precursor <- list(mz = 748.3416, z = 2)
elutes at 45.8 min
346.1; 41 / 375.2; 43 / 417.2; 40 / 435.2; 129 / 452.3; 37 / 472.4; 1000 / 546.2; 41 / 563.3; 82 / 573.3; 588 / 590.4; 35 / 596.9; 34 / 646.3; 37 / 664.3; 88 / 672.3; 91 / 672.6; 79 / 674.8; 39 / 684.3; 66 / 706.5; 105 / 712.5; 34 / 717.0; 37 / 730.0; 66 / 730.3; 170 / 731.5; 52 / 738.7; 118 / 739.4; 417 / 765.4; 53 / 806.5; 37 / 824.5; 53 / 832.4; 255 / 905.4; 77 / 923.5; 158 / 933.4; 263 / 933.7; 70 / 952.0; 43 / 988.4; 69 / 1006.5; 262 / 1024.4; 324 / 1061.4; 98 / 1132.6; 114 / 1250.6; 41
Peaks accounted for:
y(3)	375.2
y(4)	472.4
y(5)	573.3
y(6)	672.3
y(7)	832.4
y(8)	933.4
y(9)	1061.4
y(10)	1132.6
y(12)(2+)	674.8
b(4)	435.2
b(5)	563.3
b(6)	664.3
b(7)	824.5
b(8)	923.5
b(9)	1024.4
b(11)	1250.6
b(3)-H2O	346.1
b(4)-H2O	417.2
b(5)-NH3	546.2
b(6)-H2O	646.3
b(7)-H2O	806.5
b(8)-H2O	905.4
b(9)-H2O	1006.5
p-H2O(2+)	739.4
Proposed sequence: FSEAQTC(+57.02)VTPEAR (confidence 99%)
Molecular formula: C62H98N18O23S; Precursor error: -5.8 ppm; Matched intensity: 80%; Bonds covered: 10 of 12; From protein: Protein kinase domain-containing protein (AB1Y20_018454, A0AB34JS11); Position in protein: 390-402; Organism: Prymnesium parvum; Order not shown by the fragments: S2-E3, A12-R13

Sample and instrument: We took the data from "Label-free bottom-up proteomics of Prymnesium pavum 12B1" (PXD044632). Sample organism: Prymnesium parvum. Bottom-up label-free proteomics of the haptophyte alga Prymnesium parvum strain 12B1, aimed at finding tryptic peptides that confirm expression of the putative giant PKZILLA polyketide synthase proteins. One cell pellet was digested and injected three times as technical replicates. Conditions of this sample: strain: 12B1; material: lyophilized cell pellet; extract: tryptic peptides (urea/SDS lysate). Digestion was done with trypsin. MS instrument: Orbitrap Fusion | fragmentation: CID. Fragment m/z values are accurate only to about 0.5.